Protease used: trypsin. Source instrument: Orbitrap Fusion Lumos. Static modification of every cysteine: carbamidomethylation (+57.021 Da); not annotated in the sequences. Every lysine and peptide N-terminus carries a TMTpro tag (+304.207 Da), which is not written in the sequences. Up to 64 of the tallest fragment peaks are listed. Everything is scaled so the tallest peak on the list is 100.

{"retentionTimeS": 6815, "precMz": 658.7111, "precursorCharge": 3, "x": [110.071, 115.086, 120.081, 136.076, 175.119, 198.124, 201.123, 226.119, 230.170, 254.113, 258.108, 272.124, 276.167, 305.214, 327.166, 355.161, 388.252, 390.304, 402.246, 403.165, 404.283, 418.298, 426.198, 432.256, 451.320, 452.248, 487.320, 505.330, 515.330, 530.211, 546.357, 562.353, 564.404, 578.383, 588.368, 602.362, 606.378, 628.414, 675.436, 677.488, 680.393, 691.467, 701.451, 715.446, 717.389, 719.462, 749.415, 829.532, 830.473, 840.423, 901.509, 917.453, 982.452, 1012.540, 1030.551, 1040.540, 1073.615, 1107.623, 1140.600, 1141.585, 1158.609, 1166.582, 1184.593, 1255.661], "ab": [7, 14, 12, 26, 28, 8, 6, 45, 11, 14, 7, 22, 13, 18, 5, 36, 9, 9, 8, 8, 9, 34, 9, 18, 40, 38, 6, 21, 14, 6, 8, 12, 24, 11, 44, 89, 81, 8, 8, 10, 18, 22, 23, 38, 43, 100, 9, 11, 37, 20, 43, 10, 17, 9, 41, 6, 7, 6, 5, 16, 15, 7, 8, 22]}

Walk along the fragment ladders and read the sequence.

Neutral mass 1973.111 Da (precursor m/z 658.7111, 3+).

Here is the y series, read from the C-terminus and starting from water plus a proton (19.018):
y1 175.119: +156.101 = R
y ion 432.256: +257.137 = a gap that could be R + T
y ion 602.362: +170.106 = a gap that could be A + V, or G + L/I
y ion 717.389: +115.027 = D
y ion 830.473: +113.084 = L/I
y ion 901.509: +71.036 = A
y ion 1030.551: +129.042 = E
y ion 1158.609: +128.058 = Q
y ion 1255.661: +97.052 = P
MH+ exceeds the last y ion by 718.46, corresponding to a gap, not read here

b fragments, read from the N-terminus, starting with one proton (1.007):
b1 418.298: +417.291 = L/I with the terminal +304.21
b2 505.330: +87.032 = S
b3 606.378: +101.048 = T
b4 719.462: +113.084 = L/I
b ion 1073.615: +354.153 = a gap, not read here

From these steps alone: LSTLPQEALD<gap 170.106><gap 257.137>R. Any L could be I.

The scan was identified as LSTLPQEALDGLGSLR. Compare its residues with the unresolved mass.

GL accounts for the 170.106 gap (calc. 170.106).
GSL accounts for the 257.137 gap (calc. 257.138).
Peptide mass: 1973.112 Da (calculated).

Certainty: 99%
Annotated peaks: y1+ = 175.12, internal-PQ-CO = 198.12, internal-SL = 201.12, internal-PQ = 226.12, internal-QE = 258.11, cleaved tag = 305.21, internal-PQE = 355.16, a1+ = 390.30, b1+ = 418.30, internal-PQEA = 426.20, y4+ = 432.26, b2-H2O+ = 487.32, b2+ = 505.33, a3+ = 578.38, b3-H2O+ = 588.37, y6+ = 602.36, b3+ = 606.38, a4+ = 691.47, b4-H2O+ = 701.45, y7+ = 717.39, b4+ = 719.46, y8+ = 830.47, y9+ = 901.51, y10-H2O+ = 1012.54, y10+ = 1030.55, b7+ = 1073.62, y11-H2O+ = 1140.60, y11-NH3+ = 1141.59, y11+ = 1158.61, y12+ = 1255.66
Likely also present: VFECISSGIILK (3+, m/z 658.72): y1+ = 451.32, y2+ = 564.40, y3+ = 677.49, b3+ = 680.39, b4+ = 840.42, b6+ = 1040.54, b8+ = 1184.59